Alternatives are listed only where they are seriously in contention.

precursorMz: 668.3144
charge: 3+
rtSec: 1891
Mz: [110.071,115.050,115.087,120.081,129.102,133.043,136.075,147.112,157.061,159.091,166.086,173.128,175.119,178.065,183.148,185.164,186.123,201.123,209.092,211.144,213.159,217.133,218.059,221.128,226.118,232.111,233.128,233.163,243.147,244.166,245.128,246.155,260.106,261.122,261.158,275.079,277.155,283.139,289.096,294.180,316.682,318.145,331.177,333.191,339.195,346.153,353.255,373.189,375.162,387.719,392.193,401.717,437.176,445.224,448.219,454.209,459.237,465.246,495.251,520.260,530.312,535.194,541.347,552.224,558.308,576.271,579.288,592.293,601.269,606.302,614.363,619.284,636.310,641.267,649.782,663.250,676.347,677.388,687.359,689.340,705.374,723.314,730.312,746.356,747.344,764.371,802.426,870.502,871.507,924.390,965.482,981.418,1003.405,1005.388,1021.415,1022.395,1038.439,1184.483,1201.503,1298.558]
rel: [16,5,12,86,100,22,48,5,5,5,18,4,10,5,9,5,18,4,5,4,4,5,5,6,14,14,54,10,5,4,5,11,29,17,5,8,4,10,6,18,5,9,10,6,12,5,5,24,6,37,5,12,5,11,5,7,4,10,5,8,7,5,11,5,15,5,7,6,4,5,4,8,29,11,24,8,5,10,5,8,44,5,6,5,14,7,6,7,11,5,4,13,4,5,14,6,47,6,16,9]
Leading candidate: GKC[Carbamidomethyl]VLFPYGGC[Carbamidomethyl]QGNGNKF (secure, 99%)
Elemental formula: C88H131N25O25S2; Error: +1.2 ppm; Share of listed intensity explained: 64%; Bonds covered: 15 of 17; Species: Homo sapiens; Neutral mass: 2001.921 Da
Assignments: 115.050 -> internal-GG, 120.081 -> imm(F), 133.043 -> imm(C(cam)), 136.075 -> imm(Y), 166.086 -> y1, 185.164 -> internal-VL-CO, 186.123 -> b2, 213.159 -> internal-VL, 217.133 -> internal-FP-CO, 218.059 -> internal-GC[Carbamidomethyl], 232.111 -> internal-C[Carbamidomethyl]V-CO, 233.128 -> y4^2+, 233.163 -> internal-LF-CO, 245.128 -> internal-FP, 260.106 -> internal-C[Carbamidomethyl]V, 261.122 -> internal-PY, 261.158 -> internal-LF, 275.079 -> internal-GGC[Carbamidomethyl], 277.155 -> y2-NH3, 289.096 -> internal-C[Carbamidomethyl]Q, 294.180 -> y2, 318.145 -> internal-PYG, 346.153 -> b3, 373.189 -> internal-C[Carbamidomethyl]VL, 401.717 -> b7^2+, 445.224 -> b4, 448.219 -> y4-NH3, 465.246 -> y4, 520.260 -> internal-C[Carbamidomethyl]VLF, 530.312 -> a5, 535.194 -> internal-PYGGC[Carbamidomethyl], 558.308 -> b5, 579.288 -> y5, 619.284 -> y6-NH3, 636.310 -> y6, 641.267 -> y12-NH3^2+, 649.782 -> y12^2+, 663.250 -> internal-PYGGC[Carbamidomethyl]Q, 687.359 -> b6-H2O, 705.374 -> b6, 723.314 -> y13^2+, 747.344 -> y7-NH3, 764.371 -> y7, 802.426 -> b7, 924.390 -> y8, 965.482 -> b8, 981.418 -> y9, 1021.415 -> y10-NH3, 1038.439 -> y10, 1184.483 -> y11-NH3, 1201.503 -> y11, 1298.558 -> y12

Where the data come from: The material is from Homo sapiens. Sample conditions: material: urine; clinical group: healthy; extract: protein fraction (ultrafiltration retentate, digested); fraction: fraction 7-9; method: LC-MS/MS, Q Exactive. Fragment ions were generated by HCD.